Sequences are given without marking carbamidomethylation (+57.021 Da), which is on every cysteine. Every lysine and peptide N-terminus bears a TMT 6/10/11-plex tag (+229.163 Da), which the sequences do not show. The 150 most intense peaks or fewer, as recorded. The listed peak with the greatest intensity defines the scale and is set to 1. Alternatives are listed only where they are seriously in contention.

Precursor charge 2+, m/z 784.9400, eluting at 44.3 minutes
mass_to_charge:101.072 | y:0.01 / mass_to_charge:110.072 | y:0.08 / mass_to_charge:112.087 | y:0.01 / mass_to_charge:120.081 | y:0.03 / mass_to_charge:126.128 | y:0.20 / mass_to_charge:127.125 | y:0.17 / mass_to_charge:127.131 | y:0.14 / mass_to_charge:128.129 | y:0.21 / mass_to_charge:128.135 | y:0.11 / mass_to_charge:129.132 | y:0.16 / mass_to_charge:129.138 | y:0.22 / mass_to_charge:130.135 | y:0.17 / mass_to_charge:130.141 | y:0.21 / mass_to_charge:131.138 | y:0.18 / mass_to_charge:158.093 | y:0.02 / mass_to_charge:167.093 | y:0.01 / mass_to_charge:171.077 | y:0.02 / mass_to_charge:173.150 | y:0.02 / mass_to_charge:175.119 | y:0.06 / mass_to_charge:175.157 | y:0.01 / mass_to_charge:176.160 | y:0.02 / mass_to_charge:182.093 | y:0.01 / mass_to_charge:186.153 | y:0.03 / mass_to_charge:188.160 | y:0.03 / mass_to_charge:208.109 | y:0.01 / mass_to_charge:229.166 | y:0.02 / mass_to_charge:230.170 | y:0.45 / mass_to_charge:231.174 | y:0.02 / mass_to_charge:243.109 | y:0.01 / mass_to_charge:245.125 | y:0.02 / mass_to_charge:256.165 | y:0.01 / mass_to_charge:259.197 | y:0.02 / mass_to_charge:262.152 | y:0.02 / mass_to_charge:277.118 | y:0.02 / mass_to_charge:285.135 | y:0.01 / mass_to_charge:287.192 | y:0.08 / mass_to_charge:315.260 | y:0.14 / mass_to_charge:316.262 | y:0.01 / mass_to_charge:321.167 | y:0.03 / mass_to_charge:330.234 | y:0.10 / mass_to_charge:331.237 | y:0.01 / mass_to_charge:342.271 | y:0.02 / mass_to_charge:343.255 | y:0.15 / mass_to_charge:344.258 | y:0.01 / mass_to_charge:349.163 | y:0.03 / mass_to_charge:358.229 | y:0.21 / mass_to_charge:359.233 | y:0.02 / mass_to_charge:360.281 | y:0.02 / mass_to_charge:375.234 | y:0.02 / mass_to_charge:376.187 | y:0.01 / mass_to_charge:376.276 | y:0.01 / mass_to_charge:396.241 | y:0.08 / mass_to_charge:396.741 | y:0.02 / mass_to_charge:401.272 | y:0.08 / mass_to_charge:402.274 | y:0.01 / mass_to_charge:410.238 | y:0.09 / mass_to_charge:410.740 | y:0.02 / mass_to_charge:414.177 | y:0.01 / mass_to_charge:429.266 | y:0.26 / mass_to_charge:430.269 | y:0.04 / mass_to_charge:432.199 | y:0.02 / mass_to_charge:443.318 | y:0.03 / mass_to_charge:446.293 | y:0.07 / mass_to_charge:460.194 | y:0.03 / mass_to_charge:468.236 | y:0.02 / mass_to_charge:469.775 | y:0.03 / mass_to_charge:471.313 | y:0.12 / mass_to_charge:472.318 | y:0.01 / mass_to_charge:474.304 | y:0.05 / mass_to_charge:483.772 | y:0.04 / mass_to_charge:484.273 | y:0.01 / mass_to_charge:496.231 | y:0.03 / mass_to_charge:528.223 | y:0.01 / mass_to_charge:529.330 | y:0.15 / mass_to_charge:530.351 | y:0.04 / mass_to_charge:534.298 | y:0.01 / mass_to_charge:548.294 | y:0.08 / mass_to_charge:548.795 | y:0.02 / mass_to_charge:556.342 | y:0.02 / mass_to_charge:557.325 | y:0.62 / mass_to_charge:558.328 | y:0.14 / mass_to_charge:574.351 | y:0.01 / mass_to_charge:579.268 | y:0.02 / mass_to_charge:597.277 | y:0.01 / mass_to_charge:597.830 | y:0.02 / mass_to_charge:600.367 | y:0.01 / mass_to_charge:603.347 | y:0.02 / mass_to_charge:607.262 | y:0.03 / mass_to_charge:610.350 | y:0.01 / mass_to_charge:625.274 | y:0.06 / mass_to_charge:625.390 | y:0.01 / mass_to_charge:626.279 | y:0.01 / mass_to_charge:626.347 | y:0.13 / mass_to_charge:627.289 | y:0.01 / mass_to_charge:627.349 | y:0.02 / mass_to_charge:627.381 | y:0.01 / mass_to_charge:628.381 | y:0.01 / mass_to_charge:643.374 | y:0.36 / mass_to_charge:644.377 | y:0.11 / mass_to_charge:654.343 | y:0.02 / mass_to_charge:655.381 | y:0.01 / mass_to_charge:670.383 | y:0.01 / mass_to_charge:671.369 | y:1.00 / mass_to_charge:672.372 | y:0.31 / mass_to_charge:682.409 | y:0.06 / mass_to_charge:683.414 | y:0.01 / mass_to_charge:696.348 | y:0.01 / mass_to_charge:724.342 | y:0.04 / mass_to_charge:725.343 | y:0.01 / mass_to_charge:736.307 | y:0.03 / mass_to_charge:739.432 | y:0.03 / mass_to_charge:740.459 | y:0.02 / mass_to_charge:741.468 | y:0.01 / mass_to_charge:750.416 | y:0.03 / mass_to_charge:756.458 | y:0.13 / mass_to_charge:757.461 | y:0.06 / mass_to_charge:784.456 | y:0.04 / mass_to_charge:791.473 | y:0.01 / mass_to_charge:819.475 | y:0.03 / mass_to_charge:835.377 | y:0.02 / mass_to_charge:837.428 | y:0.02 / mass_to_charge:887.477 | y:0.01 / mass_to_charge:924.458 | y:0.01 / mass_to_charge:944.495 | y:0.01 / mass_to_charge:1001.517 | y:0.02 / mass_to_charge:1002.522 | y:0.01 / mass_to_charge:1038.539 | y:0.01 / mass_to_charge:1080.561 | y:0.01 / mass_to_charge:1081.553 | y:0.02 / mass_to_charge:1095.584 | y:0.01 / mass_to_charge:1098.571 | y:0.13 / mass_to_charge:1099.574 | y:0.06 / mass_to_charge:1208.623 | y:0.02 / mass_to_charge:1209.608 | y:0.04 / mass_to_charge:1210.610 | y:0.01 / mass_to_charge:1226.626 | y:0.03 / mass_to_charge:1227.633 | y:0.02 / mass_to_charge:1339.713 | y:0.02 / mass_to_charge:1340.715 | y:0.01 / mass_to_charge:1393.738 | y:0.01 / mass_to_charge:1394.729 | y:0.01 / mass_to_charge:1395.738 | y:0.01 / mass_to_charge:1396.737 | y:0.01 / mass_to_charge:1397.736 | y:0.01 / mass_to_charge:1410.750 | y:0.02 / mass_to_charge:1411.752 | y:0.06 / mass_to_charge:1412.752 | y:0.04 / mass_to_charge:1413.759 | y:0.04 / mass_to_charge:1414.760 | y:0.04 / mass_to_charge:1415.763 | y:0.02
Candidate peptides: {"IQPGGHFEVLSR": 0.90}
Modified residues: only the fixed ones | Molecular formula: C68[13C]4H114N19[15N]O19 | Calculated monoisotopic mass: 1567.8674 Da | Error: -1.2 ppm | Explained intensity: 44% | Cleavages seen: 11 of 11 | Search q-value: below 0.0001 | Protein match: Obscurin (Obscn, A2AAJ9) | Protein's organism: Mus musculus
Explained peaks: immonium Q at 101.07, immonium H at 110.07, immonium R-NH3 at 112.09, immonium F at 120.08, reporter ion at 126.13, reporter ion at 127.13, reporter ion at 127.13, reporter ion at 128.13, reporter ion at 128.14, reporter ion at 129.13, reporter ion at 129.14, reporter ion at 130.14, reporter ion at 130.14, reporter ion at 131.14, y1-NH3 at 158.09, y1 at 175.12, whole tag at 230.17, whole tag iso1 at 231.17, y2-NH3 at 245.13, y2 at 262.15, a1 at 315.26, a1 iso1 at 316.26, b1 at 343.26, b1 iso1 at 344.26, int(PGGH) at 349.16, y3 at 375.23, int(FEV) at 376.19, b6^2+ at 410.24, b6^2+ iso1 at 410.74, int(HFE) at 414.18, a2 at 443.32, b2 at 471.31, b2 iso1 at 472.32, y4 at 474.30, b7^2+ at 483.77, b7^2+ iso1 at 484.27, int(PGGHF) at 496.23, b8^2+ at 548.29, b8^2+ iso1 at 548.80, b9^2+ at 597.83, y5 at 603.35, int(PGGHFE) at 625.27, b4 at 625.39, int(PGGHFE) iso1 at 626.28, b5 at 682.41, b5 iso1 at 683.41, y6 at 750.42, a6 at 791.47, b6 at 819.48, y7 at 887.48, y8 at 944.50, y9 at 1001.52, y9 iso1 at 1002.52, y10-H2O at 1080.56, y10-NH3 at 1081.55, b8 at 1095.58, y10 at 1098.57, y10 iso1 at 1099.57, y11-H2O at 1208.62, y11-NH3 at 1209.61, y11-NH3 iso1 at 1210.61, y11 at 1226.63, y11 iso1 at 1227.63

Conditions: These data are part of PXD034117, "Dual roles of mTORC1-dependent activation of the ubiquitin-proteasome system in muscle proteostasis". Species: Mus musculus. Recorded for this sample: material: skeletal muscle. enzyme=trypsin. The instrument was Q Exactive HF.